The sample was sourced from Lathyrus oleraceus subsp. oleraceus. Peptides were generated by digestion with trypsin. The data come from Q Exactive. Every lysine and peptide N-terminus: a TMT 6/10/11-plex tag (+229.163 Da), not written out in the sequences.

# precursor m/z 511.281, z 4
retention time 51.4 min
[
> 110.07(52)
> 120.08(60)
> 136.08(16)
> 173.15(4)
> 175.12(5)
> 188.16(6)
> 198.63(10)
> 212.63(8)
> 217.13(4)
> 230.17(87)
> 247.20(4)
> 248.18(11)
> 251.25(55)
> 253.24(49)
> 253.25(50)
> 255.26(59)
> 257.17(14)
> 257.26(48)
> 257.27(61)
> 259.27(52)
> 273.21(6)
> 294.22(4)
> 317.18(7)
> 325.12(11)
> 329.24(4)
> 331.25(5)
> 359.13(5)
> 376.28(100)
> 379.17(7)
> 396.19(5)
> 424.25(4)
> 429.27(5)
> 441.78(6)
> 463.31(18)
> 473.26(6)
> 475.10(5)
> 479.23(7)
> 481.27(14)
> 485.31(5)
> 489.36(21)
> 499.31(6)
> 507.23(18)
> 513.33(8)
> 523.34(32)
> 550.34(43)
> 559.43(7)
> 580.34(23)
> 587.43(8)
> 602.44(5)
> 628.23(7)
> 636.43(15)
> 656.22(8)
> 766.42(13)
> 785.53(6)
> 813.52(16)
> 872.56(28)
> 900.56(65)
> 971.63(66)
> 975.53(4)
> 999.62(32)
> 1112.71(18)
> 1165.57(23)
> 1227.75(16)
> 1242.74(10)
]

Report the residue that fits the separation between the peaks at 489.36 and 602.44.
Observed difference: 113.08. Matching residue: leucine or isoleucine (L/I). Residue mass: 113.08.

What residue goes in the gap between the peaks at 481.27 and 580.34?
A difference of 99.07 is observed; it matches valine (V), residue mass 99.07.

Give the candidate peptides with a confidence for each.
#1 GHGVWHFDQM(ox)LLK, 0.99

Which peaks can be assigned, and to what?
110.07 = imm(H), 120.08 = imm(F), 212.63 = b_2++, 230.17 = cleaved tag, 376.28 = y_1, 424.25 = b_2, 481.27 = b_3, 489.36 = y_2, 580.34 = b_4, 602.44 = y_3, 766.42 = b_5, 1165.57 = b_8

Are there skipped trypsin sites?
The peptide contains none.

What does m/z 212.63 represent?
Ion b_2++ is the peak at m/z 212.63: the first 2 residues (GH), charge 2+.